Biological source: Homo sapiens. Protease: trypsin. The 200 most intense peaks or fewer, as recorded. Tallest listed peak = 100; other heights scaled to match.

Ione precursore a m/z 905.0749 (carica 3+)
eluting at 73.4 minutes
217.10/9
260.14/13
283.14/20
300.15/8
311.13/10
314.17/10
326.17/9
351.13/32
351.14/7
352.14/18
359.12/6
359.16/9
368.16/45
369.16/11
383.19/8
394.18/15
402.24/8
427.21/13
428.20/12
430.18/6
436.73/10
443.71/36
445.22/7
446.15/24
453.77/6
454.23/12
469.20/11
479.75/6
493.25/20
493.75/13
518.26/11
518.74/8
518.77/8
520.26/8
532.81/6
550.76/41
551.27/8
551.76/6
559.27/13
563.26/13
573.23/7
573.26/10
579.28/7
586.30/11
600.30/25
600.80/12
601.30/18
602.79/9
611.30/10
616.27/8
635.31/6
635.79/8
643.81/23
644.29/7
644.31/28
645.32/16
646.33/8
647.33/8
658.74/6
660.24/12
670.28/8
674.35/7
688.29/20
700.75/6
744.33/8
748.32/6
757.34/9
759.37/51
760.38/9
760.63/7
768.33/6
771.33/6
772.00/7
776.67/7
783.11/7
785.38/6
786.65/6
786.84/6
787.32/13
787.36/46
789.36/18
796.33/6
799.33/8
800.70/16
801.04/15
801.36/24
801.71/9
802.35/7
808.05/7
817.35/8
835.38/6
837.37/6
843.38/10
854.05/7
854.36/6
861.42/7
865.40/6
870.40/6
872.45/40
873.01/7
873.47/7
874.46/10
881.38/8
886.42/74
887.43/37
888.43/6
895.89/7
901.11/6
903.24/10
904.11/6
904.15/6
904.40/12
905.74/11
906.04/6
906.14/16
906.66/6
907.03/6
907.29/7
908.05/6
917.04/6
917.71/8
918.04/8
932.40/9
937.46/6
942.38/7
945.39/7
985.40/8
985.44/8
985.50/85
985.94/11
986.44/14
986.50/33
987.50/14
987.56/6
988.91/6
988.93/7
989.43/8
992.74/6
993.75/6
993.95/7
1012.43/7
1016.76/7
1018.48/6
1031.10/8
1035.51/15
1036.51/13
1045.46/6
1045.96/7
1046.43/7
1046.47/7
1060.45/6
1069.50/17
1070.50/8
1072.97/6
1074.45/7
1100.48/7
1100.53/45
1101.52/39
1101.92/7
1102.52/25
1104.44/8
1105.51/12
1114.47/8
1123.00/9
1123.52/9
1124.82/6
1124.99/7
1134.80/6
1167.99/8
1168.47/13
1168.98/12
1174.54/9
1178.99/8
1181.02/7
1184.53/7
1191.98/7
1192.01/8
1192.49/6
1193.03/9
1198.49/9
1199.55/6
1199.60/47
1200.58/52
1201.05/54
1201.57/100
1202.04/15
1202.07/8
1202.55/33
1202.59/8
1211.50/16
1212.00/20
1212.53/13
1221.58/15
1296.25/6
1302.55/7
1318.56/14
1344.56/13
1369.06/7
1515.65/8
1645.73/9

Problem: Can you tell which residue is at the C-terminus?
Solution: Tyrosine (Y).

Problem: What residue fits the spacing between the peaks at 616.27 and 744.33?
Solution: The distance between the peaks is 128.06, which fits the residue mass of glutamine (Q), 128.06.

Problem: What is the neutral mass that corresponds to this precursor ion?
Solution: Result 2712.203 Da; calc: (m/z − 1.00728) × 3.

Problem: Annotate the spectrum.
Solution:
368.16	y2
469.20	y3
616.27	y4
744.33	y5
1069.50	y8
1184.53	y9
427.21	b4
688.29	b6
787.36	b7
886.42	b8
985.50	b9
1100.53	b10
1199.60	b11
670.28	b6-H2O
300.15	a3
759.37	a7
314.17	internal VVD
326.17	internal PEV
359.12	internal QDD
446.15	internal SQDD
454.23	internal PEVQ
563.26	internal QFTW
601.30	internal PEVQF
369.16	y2 13C
760.38	a7 13C
887.43	b8 13C
888.43	b8 13C2
986.50	b9 13C
987.50	b9 13C2
1070.50	y8 13C

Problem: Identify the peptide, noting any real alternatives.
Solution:
#1 TPEVTC(cam)VVVDVSQDDPEVQFTWY (95%)

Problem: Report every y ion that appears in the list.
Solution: y2, y3, y4, y5, y8 and y9.

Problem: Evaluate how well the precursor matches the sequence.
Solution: Taking 905.0828 as the calculated m/z, the error equals -8.7 ppm.

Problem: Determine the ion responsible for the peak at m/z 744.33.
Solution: Assignment for m/z 744.33: y5, i.e. the last 5 residues (QFTWY), charge 1+.